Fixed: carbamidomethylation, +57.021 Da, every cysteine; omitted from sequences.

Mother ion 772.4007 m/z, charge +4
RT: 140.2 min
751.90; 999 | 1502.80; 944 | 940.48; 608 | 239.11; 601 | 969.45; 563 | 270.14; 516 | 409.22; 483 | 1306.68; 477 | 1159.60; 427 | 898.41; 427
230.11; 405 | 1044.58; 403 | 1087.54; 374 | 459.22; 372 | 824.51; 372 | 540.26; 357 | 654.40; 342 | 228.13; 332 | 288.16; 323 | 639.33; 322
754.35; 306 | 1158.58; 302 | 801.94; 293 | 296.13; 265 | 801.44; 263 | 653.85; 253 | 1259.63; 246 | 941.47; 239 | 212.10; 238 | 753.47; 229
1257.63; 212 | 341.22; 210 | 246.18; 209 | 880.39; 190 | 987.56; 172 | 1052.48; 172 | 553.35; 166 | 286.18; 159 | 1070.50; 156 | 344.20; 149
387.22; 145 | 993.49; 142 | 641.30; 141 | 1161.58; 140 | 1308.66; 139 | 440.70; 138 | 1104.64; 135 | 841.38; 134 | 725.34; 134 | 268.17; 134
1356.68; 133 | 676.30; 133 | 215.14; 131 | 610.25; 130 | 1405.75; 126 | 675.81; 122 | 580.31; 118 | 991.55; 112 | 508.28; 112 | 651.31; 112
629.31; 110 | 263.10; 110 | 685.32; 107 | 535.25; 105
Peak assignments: 246.18 = y2 +VK, 553.35 = y5 +HAV, 654.40 = y6 +T, 753.47 = y7 +V, 824.51 = y8 +A, 987.56 = y9 +Y, 1044.58 = y10 +G, 1159.60 = y11 +D, 580.31 = y11 2+, 1306.68 = y12 +F, 653.85 = y12 2+, 1405.75 = y13 +V, 1502.80 = y14 +P, 751.90 = y14 2+, 801.44 = y15 2+ +V, 239.11 = b2 +TH, 296.13 = b3 +G, 409.22 = b4 +L, 540.26 = b5 +M, 639.33 = b6 +V, 754.35 = b7 +D, 841.38 = b8 +S, 898.41 = b9 +G, 969.45 = b10 +A, 1070.50 = b11 +T, 880.39 = b9-H2O, 440.70 = b9-H2O 2+, 1052.48 = b11-H2O, 641.30 = b13-H2O 2+, 212.10 = TQ-H2O internal, 230.11 = TQ internal, 263.10 = FD internal, 268.17 = SVV-H2O internal, 270.14 = TSV-H2O internal, 286.18 = SVV internal, 288.16 = TSV internal, 344.20 = PVF internal, 387.22 = TSVV internal, 459.22 = PVFD internal, 801.94 = y15 2+ isotope
Interpretation: THGLMVDSGATQTSVVPVFDGYAVTHAVVK
Estimated probability: 99%
Modified residues: none
Formula: C137H216N36O43S
Calculated monoisotopic mass: 3085.5543 Da
Bonds covered: 22 of 29
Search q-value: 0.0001
Precursor neutral mass: 3085.574 Da

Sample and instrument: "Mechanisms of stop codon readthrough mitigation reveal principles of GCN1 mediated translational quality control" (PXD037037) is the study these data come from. The study covers Caenorhabditis elegans and Homo sapiens. Protease for the digest: trypsin. Fragment spectra were generated by HCD and measured on Q Exactive HF.